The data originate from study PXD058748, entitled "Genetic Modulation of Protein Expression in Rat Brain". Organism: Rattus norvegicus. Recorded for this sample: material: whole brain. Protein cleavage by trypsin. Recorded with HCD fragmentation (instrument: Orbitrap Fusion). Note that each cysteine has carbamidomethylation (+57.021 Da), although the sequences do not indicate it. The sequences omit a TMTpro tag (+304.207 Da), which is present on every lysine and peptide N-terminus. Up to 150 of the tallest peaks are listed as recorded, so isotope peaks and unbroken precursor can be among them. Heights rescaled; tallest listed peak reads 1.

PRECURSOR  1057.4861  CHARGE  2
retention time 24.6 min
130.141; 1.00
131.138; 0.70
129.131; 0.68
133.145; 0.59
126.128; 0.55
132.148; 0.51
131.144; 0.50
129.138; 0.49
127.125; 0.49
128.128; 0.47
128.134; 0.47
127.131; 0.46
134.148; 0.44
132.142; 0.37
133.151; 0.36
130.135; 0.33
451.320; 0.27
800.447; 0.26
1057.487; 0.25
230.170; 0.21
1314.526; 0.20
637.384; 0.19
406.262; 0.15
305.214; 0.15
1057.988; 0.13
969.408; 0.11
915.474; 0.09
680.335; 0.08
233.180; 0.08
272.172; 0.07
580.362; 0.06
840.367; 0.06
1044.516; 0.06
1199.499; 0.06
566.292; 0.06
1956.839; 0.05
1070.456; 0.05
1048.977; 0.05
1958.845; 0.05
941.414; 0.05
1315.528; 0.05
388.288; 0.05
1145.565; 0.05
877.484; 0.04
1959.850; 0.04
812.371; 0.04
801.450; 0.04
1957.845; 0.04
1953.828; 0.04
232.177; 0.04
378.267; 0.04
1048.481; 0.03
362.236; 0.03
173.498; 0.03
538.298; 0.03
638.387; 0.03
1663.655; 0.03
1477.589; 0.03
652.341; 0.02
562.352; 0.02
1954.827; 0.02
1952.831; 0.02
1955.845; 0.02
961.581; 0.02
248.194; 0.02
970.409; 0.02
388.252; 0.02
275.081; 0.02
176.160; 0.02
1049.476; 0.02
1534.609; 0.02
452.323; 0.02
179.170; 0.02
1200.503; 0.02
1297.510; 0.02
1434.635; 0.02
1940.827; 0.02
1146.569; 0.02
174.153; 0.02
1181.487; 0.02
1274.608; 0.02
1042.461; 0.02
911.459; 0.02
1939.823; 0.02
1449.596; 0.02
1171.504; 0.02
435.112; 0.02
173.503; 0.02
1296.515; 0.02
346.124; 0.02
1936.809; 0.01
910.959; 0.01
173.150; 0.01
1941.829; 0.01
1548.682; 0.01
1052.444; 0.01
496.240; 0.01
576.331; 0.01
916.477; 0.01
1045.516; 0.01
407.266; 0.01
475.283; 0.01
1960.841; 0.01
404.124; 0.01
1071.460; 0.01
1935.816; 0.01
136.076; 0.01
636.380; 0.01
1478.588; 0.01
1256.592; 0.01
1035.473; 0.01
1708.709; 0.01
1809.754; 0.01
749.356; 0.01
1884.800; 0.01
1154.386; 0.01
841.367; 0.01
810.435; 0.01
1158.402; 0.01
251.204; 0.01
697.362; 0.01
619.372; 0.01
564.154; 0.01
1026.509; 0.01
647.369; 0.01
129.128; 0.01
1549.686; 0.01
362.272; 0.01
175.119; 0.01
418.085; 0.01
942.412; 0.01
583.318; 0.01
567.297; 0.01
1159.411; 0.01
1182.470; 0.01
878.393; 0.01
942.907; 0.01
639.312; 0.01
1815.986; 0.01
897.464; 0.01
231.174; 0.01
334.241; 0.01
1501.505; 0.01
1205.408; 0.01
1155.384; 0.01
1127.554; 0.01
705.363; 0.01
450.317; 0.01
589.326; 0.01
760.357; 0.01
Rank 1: TCNCETEDYGEK, probability 99%
Modified residues: only the fixed ones | Elemental formula: C74[13C]14H138N18[15N]4O33S2 | Precursor error: -0.6 ppm | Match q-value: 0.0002 | Protein: Heterogeneous nuclear ribonucleoprotein U (Hnrnpu, Q6IMY8) | Position in protein: 362-373 | Organism: Rattus norvegicus | Precursor neutral mass: 2112.958 Da | Stretches of unproven order: none
Identified fragments:
tag reporter: 126.128
tag reporter: 127.125
tag reporter: 127.131
tag reporter: 128.128
tag reporter: 128.134
tag reporter: 129.128
tag reporter: 129.131
tag reporter: 129.138
tag reporter: 130.135
tag reporter: 130.141
tag reporter: 131.138
tag reporter: 131.144
tag reporter: 132.142
tag reporter: 132.148
tag reporter: 133.145
tag reporter: 133.151
tag reporter: 134.148
imm. Y: 136.076
int CN: 275.081
cleaved tag: 305.214
int TED: 346.124
a1: 378.267
int NCE: 404.124
b1: 406.262
b1 iso1: 407.266
int CNC: 435.112
y1: 451.320
y1 iso1: 452.323
a2: 538.298
y2-H2O: 562.352
int CNCE: 564.154
b2: 566.292
b2 iso1: 567.297
y2: 580.362
y3-H2O: 619.372
y3: 637.384
y3 iso1: 638.387
a3: 652.341
b3: 680.335
y4: 800.447
y4 iso1: 801.450
a4: 812.371
b4: 840.367
b4 iso1: 841.367
y5-H2O: 897.464
y5: 915.474
y5 iso1: 916.477
a5: 941.414
a5 iso1: 942.412
b5: 969.408
b5 iso1: 970.409
y6-H2O: 1026.509
a6: 1042.461
y6: 1044.516
y6 iso1: 1045.516
precursor-H2O(2+): 1048.481
precursor-NH3(2+): 1048.977
precursor-NH3(2+) iso1: 1049.476
b6-H2O: 1052.444
precursor(2+): 1057.487
precursor(2+) iso1: 1057.988
b6: 1070.456
b6 iso1: 1071.460
y7-H2O: 1127.554
y7: 1145.565
y7 iso1: 1146.569
a7: 1171.504
b7-H2O: 1181.487
b7-NH3: 1182.470
b7: 1199.499
b7 iso1: 1200.503
y8-H2O: 1256.592
y8: 1274.608
b8-H2O: 1296.515
b8-NH3: 1297.510
b8: 1314.526
b8 iso1: 1315.528
y9: 1434.635
a9: 1449.596
b9: 1477.589
b9 iso1: 1478.588
b10: 1534.609
y10: 1548.682
y10 iso1: 1549.686
b11: 1663.655
y11: 1708.709